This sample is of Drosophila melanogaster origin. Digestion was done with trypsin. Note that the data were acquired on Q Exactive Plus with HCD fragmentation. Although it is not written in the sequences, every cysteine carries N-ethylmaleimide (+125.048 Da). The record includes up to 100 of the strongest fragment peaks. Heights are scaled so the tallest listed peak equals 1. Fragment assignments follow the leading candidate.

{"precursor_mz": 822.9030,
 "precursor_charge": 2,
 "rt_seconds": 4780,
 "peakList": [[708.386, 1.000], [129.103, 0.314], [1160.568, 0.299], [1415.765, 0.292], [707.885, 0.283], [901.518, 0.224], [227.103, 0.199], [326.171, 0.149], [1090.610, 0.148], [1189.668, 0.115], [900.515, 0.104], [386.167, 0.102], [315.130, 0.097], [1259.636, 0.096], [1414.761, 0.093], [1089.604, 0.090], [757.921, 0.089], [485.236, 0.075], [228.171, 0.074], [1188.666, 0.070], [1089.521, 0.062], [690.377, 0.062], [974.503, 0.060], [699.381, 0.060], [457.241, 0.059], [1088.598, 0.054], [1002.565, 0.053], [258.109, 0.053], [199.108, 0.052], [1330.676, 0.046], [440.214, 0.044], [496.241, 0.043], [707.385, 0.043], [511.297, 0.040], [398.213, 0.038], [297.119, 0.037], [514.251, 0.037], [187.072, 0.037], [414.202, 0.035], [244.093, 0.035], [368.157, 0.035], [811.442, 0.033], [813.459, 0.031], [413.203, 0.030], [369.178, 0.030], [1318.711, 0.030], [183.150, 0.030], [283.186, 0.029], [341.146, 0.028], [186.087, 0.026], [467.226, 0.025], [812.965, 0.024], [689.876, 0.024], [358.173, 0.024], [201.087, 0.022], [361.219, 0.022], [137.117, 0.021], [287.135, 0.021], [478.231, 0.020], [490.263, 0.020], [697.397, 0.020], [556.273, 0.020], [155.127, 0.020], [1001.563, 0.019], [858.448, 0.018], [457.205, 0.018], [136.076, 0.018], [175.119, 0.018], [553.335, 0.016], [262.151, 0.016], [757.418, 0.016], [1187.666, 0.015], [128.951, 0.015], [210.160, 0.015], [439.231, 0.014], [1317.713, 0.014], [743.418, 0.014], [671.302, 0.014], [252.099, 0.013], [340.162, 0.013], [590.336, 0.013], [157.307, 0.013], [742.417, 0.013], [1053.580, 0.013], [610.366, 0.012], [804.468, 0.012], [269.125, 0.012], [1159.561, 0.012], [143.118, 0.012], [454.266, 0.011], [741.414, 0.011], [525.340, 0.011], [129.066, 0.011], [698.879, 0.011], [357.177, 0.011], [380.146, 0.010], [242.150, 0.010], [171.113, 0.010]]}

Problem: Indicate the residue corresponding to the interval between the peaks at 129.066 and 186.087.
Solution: The peaks are 57.021 apart, matching glycine (G) with residue mass 57.021.

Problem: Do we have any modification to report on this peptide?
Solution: Yes, as follows: a heavy SILAC label on K17.

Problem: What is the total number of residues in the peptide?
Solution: 17 amino acid residues.

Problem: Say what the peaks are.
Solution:
1160.57: y11
386.17: b5
315.13: b4
1259.64: y12
485.24: b6
1089.52: y10
974.50: y9
457.24: a6
258.11: internal-GEA
1330.68: y13
511.30: y5
398.21: y4
297.12: b4-H2O
244.09: internal-GGE
368.16: b5-H2O
811.44: y8
283.19: y3
186.09: b3
467.23: b6-H2O
358.17: a5
137.12: y1-H2O
287.14: a4
697.40: y7
556.27: b7
155.13: y1
136.08: Y immonium
671.30: b8
610.37: y6
129.07: b2
357.18: internal-GEAV
242.15: internal-AVA

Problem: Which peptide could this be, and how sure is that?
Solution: {"AGGEAVADYNSVIDGAK[Label:13C(6)15N(2)]": "confident, 99%"}

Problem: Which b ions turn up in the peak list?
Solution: b2, b3, b4, b5, b6, b7 and b8.

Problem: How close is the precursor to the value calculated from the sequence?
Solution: The deviation from the calculated m/z of 822.9014 is +2.0 ppm.